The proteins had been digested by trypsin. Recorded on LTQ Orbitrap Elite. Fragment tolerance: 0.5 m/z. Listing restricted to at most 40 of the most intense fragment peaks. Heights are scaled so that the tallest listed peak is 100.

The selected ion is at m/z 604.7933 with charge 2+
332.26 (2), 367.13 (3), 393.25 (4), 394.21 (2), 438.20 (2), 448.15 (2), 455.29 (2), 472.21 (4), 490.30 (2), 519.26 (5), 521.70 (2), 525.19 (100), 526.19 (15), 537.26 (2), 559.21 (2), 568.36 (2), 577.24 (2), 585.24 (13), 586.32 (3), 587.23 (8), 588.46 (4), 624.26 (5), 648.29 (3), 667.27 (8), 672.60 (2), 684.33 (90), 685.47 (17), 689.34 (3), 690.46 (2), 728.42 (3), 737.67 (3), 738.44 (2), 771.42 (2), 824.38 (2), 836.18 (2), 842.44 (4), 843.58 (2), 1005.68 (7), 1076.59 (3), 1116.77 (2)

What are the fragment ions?
367.13 is y3, 438.20 is y4, 525.19 is y5, 624.26 is y6, 472.21 is b4, 585.24 is b5, 684.33 is b6, 771.42 is b7, 842.44 is b8, 455.29 is b4-17, 568.36 is b5-17, 667.27 is b6-17, 824.38 is b8-18, 526.19 is y5 M+1, 586.32 is b5 M+1, 685.47 is b6 M+1, 843.58 is b8 M+1

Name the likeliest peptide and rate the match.
NEEVLVSAYAN (99%)

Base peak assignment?
At m/z 525.19: y5, corresponding to the last 5 residues (SAYAN), charge 1+.

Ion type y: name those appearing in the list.
y3, y4, y5 and y6.

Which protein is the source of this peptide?
Caprin family member 2 (Caprin2, A0ABK0M449), residues 1059 to 1069; number of other genes with the same peptide: 1.

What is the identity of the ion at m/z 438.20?
The ion y4 gives the peak at m/z 438.20; it corresponds to the last 4 residues (AYAN), charge 1+.